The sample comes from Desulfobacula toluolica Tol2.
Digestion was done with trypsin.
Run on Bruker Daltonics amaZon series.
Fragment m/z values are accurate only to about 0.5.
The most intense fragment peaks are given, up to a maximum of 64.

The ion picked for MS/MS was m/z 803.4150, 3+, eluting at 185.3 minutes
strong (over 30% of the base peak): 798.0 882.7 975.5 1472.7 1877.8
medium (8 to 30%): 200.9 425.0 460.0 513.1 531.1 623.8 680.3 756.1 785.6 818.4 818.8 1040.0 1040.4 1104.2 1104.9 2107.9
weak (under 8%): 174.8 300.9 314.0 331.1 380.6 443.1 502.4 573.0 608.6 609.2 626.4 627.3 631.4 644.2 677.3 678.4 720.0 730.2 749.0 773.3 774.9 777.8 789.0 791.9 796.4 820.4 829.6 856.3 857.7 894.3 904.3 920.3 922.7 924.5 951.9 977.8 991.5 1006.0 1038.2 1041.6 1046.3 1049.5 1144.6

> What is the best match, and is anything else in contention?
SNEEALEYIINAIEAAGYRPGK - 99%

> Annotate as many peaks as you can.
y17 1877.8 | y16 2+ 882.7 | y18 2+ 975.5 | y14 1472.7 | y15 2+ 818.4 | y19 2+ 1040.0 | y20 2+ 1104.2 | y12 2+ 623.8 | y13 2+ 680.3 | b19 2107.9 | b4 460.0 | b5 531.1 | b7-NH3 756.1 | b5-H2O 513.1 | b6 644.2 | b7 773.3 | b4-NH3 443.1 | b3 331.1 | b3-NH3 314.0 | b9 1049.5 | y6 677.3 | y3 300.9

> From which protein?
Enolase (eno, K0N7R0), residues 214 to 235.

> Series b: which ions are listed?
b3, b4, b5, b6, b7, b9 and b19.

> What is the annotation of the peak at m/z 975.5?
The identity of the m/z 975.5 peak is y18 2+: the last 18 residues (ALEYIINAIEAAGYRPGK), charge 2+.